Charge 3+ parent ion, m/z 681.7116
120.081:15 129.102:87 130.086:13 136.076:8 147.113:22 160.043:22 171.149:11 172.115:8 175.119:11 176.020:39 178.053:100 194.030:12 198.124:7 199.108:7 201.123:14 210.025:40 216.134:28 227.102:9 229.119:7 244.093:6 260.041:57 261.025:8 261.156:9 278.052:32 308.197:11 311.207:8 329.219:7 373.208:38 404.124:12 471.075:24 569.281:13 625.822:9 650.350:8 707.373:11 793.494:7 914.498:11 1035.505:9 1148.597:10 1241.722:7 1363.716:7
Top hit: SKLEESQPTHLIPPLPEK
Probability: 0.90
PTMs: none
Molecular formula: C92H151N23O29
Calculated monoisotopic mass: 2042.1048 Da
Cleavages seen: 8 of 17
Protein: Sorting nexin-30 (SNX30, Q5VWJ9)
Organism: Homo sapiens
Neutral mass: 2042.113 Da
Order not fixed by the main ion series: S1-K2, E4-Q7, P8-H10, P13-L15, P16-E17
Ions assigned: 129.102 -> y(1)-H2O | 130.086 -> y(1)-NH3 | 147.113 -> y(1) | 198.124 -> b(2)-H2O | 199.108 -> b(2)-NH3 | 216.134 -> b(2) | 308.197 -> IPP internal | 311.207 -> b(3)-H2O | 329.219 -> b(3) | 373.208 -> y(3) | 569.281 -> b(10)++ | 625.822 -> b(11)++ | 914.498 -> y(16)++ | 1241.722 -> y(11) | 1363.716 -> b(12)

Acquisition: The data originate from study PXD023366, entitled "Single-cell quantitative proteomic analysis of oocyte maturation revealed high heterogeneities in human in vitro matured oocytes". Source species: Homo sapiens. Sample conditions: material: oocyte (single cell); time: metaphase II; treatment: in vitro maturation. Protein digestion was performed with trypsin. Mass spectrometer: Q Exactive HF. Fragmentation method: HCD.